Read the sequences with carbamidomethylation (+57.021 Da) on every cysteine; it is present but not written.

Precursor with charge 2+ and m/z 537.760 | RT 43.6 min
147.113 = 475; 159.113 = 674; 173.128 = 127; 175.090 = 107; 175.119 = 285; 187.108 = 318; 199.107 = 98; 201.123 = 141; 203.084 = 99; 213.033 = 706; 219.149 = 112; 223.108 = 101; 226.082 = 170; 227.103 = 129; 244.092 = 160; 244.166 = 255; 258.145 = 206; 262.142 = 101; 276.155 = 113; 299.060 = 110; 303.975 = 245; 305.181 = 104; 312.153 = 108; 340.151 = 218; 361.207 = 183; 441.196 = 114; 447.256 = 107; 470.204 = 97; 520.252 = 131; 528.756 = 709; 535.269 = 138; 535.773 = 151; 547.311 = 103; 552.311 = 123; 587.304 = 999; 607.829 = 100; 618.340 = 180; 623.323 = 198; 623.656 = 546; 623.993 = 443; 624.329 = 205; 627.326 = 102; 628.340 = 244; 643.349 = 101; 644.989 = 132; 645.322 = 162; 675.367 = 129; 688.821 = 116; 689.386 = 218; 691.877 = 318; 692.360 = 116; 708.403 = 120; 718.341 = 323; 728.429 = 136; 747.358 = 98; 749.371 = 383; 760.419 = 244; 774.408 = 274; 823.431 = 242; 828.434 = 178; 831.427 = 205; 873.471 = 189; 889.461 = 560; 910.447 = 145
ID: QDIMPEVDK
Estimated confidence: 99%
Mods: none; Calculated monoisotopic mass: 1073.5063 Da; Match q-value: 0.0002; Organism: Bos taurus; Measured neutral mass: 1073.505 Da; Stretches of unproven order: Q1-D2, P5-E6
Fragment annotation: 587.304 -> y5; 528.756 -> prec-H2O++; 147.113 -> y1; 718.341 -> y6; 340.151 -> b3-NH3; 831.427 -> y7; 361.207 -> y3; 226.082 -> b2-H2O; 244.092 -> b2; 441.196 -> int(PEVD); 262.142 -> y2; 470.204 -> b4-H2O

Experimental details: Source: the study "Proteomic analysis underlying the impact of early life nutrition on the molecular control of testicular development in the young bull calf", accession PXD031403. The biological source of the sample is Bos taurus. The protease here was trypsin. Instrument = Q Exactive; fragmentation = HCD.